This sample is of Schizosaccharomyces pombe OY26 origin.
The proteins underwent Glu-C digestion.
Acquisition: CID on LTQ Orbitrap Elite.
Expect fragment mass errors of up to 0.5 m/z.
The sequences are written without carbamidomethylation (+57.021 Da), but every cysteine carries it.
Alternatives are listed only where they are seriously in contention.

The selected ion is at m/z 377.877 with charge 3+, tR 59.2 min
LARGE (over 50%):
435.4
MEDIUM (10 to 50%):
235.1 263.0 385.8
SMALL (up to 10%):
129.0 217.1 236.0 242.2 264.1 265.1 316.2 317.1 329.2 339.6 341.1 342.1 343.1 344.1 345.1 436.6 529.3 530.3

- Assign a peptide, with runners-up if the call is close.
  DFVLKPQRE (99%)

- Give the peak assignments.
  529.3 y4, 329.2 y5++, 385.8 y6++, 435.4 y7++, 263.0 b2, 235.1 a2, 530.3 y4 13C

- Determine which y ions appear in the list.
  y4, y5, y6 and y7.